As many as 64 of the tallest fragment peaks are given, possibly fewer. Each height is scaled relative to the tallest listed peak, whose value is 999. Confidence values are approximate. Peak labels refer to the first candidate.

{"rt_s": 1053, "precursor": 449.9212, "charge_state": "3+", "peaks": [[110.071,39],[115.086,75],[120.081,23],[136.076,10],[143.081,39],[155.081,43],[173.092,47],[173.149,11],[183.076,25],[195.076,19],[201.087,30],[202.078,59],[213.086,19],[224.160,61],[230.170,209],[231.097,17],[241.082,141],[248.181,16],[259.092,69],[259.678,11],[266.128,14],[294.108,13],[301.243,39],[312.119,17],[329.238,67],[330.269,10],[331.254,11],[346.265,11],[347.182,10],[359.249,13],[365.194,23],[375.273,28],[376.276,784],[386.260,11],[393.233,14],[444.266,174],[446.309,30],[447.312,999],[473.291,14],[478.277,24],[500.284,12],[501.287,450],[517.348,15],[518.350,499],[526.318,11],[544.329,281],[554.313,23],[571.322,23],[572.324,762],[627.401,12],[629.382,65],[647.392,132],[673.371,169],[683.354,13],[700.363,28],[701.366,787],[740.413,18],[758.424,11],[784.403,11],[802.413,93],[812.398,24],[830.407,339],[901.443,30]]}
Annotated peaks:
mz,ion
376.276,y1
447.312,y2
224.160,y2^2+
518.350,y3
259.678,y3^2+
647.392,y4
329.238,b1
444.266,b2
501.287,b3
572.324,b4
701.366,b5
830.407,b6
901.443,b7
359.249,y1-NH3
629.382,y4-H2O
758.424,y5-H2O
554.313,b4-H2O
683.354,b5-H2O
812.398,b6-H2O
301.243,a1
473.291,a3
544.329,a4
673.371,a5
802.413,a6
115.086,int(AA-CO)
143.081,int(AA)
173.092,int(AE-CO)
183.076,int(AE-H2O)
201.087,int(AE)
231.097,int(EE-CO)
241.082,int(EE-H2O)
259.092,int(EE)
230.170,tag ion
Interpretation: [TMT6plex]-VDGAEEAAK[TMT6plex]
Confidence: 99%
Modifications: a TMT 6/10/11-plex tag on the N-terminus and a TMT 6/10/11-plex tag on K9
Mass error: -2.2 ppm
Share of listed intensity explained: 92%
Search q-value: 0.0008
Precursor neutral mass: 1346.742 Da
Residues whose order the peaks leave open: none

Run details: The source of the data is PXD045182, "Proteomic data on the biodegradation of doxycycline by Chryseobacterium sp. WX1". Species of origin: Chryseobacterium sp. P567. The sample: strain: WX1; material: cells; time: 24 h; medium: doxycycline degradation medium. For digestion, trypsin was used. MS instrument: Orbitrap Exploris 480 | fragmentation: HCD.